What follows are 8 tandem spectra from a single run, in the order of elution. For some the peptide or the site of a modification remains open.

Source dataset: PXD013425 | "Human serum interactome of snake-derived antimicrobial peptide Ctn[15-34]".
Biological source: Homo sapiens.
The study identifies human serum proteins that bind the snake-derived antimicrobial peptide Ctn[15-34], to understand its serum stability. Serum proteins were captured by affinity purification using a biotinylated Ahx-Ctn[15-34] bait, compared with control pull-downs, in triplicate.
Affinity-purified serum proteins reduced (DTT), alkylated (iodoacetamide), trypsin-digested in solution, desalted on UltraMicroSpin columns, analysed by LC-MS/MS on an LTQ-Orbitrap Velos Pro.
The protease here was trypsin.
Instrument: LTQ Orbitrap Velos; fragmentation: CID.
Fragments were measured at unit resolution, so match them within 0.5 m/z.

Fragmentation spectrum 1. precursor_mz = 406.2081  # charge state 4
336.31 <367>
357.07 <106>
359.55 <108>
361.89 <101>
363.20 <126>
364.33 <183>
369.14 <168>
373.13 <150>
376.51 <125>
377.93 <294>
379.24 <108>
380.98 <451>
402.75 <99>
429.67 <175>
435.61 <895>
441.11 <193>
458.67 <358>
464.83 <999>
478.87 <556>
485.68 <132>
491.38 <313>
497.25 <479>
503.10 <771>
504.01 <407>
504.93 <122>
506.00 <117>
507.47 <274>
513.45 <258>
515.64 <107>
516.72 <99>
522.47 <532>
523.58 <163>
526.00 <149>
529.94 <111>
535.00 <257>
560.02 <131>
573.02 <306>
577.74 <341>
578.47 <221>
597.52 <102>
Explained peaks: 597.52: y5 | 535.00: y8²⁺ | 464.83: y11³⁺ | 503.10: y12³⁺ | 513.45: b8²⁺ | 435.61: b7²⁺ or y10³⁺
First choice: DN(deam)SVHWERPQKPK
Posterior probability: 55%
Alternatives: DNSVHWERPQ(deam)KPK (confidence 10%); other (confidence 35%)
The peaks do not settle the modification site.

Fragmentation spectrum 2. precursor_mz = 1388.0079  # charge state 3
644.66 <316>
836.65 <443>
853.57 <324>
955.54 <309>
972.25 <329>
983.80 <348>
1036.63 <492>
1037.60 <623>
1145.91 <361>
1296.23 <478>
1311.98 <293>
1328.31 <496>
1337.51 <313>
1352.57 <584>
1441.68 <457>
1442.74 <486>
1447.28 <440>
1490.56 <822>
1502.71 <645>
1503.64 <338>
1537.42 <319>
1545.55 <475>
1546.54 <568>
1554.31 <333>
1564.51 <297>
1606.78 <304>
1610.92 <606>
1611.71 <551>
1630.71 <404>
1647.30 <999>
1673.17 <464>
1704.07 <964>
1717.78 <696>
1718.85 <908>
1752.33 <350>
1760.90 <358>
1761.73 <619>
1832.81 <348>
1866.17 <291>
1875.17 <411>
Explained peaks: 836.65: y8 | 1502.71: y14 | 1630.71: y15 | 1717.78: y16 | 1832.81: y17 | 1145.91: y21²⁺ | 1490.56: y28²⁺ | 1554.31: y29²⁺ | 1610.92: y30²⁺ | 1760.90: y33²⁺ | 1311.98: y36³⁺ | 1606.78: b29²⁺ | 1866.17: y35-NH3²⁺ | 1036.63: y10 or b19²⁺ | 1503.64: y14+i | 1718.85: y16+i
First choice: VQWKVDNALQSGNSQESVTEQDSKDSTYSLSSTLTLSK via the M+1 peak
Posterior probability: 80%
Alternatives: other (confidence 20%)

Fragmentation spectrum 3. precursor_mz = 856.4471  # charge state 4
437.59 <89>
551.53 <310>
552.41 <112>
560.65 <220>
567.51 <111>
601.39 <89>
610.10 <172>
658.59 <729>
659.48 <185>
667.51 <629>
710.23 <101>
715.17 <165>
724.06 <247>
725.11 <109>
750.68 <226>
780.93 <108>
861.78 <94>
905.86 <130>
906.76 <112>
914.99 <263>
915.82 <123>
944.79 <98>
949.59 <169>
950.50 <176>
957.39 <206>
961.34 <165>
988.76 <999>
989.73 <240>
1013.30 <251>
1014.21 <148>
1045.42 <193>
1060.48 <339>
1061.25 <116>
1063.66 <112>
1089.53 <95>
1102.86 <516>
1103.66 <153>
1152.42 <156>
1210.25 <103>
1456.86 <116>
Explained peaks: 1089.53: y10 | 988.76: y18²⁺ | 1045.42: y19²⁺ | 1102.86: y20²⁺ | 1152.42: y21²⁺ | 1210.25: y22²⁺ | 560.65: b9²⁺ | 610.10: b10²⁺ | 667.51: b11²⁺ | 724.06: b12²⁺ | 1060.48: b18²⁺ | 1456.86: y14-H2O
First choice: QLVHHFEIDVDIFEPQ(deam)GISKLDAQASFLPK
Posterior probability: 30%
Alternatives: Q(deam)LVHHFEIDVDIFEPQGISKLDAQASFLPK (confidence 25%); QLVHHFEIDVDIFEPQGISKLDAQASFLPK via the M+1 peak (confidence 20%); other (confidence 25%)

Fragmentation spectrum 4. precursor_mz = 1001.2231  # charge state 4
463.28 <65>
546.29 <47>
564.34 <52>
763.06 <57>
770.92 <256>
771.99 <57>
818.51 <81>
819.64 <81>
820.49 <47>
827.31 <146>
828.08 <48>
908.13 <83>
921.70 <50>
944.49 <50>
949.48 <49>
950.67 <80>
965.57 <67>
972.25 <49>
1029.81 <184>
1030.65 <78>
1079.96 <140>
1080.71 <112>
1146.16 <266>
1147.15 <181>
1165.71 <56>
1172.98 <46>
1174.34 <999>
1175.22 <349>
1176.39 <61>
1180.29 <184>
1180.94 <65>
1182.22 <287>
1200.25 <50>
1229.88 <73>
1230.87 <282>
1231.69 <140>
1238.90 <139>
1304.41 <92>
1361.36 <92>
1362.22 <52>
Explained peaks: 949.48: y7 | 1029.81: y17²⁺ | 1079.96: y18²⁺ | 1182.22: y20²⁺ | 1238.90: y21²⁺ | 1304.41: y22²⁺ | 908.13: y23³⁺ | 1180.29: y31³⁺ | 463.28: b4 | 564.34: b5 | 965.57: b9 | 1174.34: y31-H2O³⁺ | 546.29: b5-H2O
First choice: HLIVTPSGC(cam)GEQN(deam)MIGM(ox)TPTVIAVHYLDETEQWEK via the M+1 peak
Posterior probability: 65%
Alternatives: HLIVTPSGC(cam)GEQ(deam)NMIGM(ox)TPTVIAVHYLDETEQWEK via the M+1 peak (confidence 20%); other (confidence 15%)

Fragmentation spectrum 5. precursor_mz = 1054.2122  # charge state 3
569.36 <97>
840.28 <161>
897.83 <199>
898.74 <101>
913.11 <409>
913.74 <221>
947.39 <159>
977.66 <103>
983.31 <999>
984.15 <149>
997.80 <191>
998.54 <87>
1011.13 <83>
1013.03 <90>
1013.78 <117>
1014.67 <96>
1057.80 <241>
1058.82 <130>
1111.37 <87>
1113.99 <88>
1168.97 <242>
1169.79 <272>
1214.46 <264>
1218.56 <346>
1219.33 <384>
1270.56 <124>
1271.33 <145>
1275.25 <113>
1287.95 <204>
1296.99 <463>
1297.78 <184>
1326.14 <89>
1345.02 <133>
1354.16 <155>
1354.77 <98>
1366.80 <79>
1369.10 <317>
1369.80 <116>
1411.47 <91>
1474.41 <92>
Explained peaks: 840.28: y16²⁺ | 897.83: y17²⁺ | 947.39: y18²⁺ | 997.80: y19²⁺ | 1168.97: y22²⁺ | 1218.56: y23²⁺ | 1275.25: y24²⁺ | 1326.14: y25²⁺ | 1354.16: y26²⁺ | 1366.80: b13 | 1219.33: b24²⁺ | 1287.95: b25²⁺ | 569.36: y5-H2O
First choice: VIQLGTLVDNLTVDPATGDILAGC(cam)HPN(deam)PMK
Posterior probability: 60%
Alternatives: other (confidence 40%)

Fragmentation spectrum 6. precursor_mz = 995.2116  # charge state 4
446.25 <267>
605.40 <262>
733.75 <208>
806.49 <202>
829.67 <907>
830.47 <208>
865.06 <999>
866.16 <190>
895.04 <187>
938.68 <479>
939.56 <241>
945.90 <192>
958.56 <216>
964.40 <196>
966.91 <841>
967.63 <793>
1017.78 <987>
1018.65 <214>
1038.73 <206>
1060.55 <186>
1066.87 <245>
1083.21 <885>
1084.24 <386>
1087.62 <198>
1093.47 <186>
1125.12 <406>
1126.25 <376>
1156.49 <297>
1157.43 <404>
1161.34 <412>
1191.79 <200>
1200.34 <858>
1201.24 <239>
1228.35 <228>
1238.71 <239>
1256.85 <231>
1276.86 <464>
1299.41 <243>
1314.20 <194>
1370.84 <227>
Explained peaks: 446.25: y4 | 829.67: y15²⁺ | 865.06: y16²⁺ | 938.68: y17²⁺ | 966.91: y18²⁺ | 1017.78: y19²⁺ | 1083.21: y20²⁺ | 1156.49: y21²⁺ | 1200.34: y22²⁺ | 1256.85: y23²⁺ | 1314.20: y24²⁺ | 1370.84: y25²⁺ | 806.49: b7 | 1238.71: b11 | 733.75: b13²⁺ | 1161.34: b21²⁺
First choice: YRGDQDATMSILDISM(ox)MTGFAPDTDDLKQLAN(deam)GVDR
Posterior probability: 50%
Alternatives: YRGDQDATMSILDISMM(ox)TGFAPDTDDLKQLAN(deam)GVDR (confidence 25%); other (confidence 25%)
The peaks do not settle the modification site.

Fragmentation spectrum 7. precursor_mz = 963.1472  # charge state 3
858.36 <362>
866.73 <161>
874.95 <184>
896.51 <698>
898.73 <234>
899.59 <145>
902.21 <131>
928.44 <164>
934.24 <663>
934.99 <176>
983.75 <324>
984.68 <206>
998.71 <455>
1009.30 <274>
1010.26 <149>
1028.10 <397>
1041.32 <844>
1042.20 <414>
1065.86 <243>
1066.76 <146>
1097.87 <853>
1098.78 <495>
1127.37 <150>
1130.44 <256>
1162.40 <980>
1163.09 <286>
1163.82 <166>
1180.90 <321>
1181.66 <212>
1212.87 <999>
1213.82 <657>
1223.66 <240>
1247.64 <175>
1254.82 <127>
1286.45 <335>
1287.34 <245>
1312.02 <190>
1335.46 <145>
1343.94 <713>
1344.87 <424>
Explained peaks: 898.73: y15²⁺ | 934.24: y16²⁺ | 983.75: y17²⁺ | 1041.32: y18²⁺ | 1097.87: y19²⁺ | 1212.87: y21²⁺ | 1286.45: y22²⁺ | 1343.94: y23²⁺ | 896.51: y23³⁺ | 1162.40: y20²⁺ or b11
First choice: SLDFTELDVAAEKIDRFM(ox)QAVTGWK via the M+1 peak
Posterior probability: 40%
Alternatives: SLDFTELDVAAEKIDRFM(ox)Q(deam)AVTGWK (confidence 30%); other (confidence 30%)
The extra dalton could be deamidation or an isotope peak.

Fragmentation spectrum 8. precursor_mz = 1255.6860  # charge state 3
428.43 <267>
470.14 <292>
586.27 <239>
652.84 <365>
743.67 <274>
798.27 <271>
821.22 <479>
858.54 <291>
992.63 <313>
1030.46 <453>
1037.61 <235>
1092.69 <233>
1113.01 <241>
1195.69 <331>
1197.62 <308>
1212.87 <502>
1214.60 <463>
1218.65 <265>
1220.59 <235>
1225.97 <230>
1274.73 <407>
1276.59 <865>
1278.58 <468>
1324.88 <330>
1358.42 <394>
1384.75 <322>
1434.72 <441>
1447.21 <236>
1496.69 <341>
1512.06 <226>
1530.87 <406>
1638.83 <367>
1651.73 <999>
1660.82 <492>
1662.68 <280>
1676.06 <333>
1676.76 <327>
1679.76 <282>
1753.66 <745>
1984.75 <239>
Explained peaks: 743.67: y7 | 858.54: y8 | 1030.46: y10 | 1276.59: y25²⁺ | 1447.21: y28²⁺ | 1214.60: b11 | 1384.75: b13 | 1218.65: b23²⁺ | 1324.88: b25²⁺ | 1512.06: b29²⁺ | 1753.66: b34²⁺ | 1197.62: b11-NH3 | 1679.76: b33-H2O²⁺ | 1660.82: y32²⁺ or b32²⁺
First choice: AIFILNEAN(deam)NLGLLDPNSVSLIILVSDGDPTVGELK
Posterior probability: 20%
Alternatives: AIFILNEANN(deam)LGLLDPNSVSLIILVSDGDPTVGELK (confidence 15%); AIFILN(deam)EANNLGLLDPNSVSLIILVSDGDPTVGELK (confidence 10%); AIFILNEANNLGLLDPN(deam)SVSLIILVSDGDPTVGELK (confidence 5%); other (confidence 50%)
The peaks do not settle the modification site.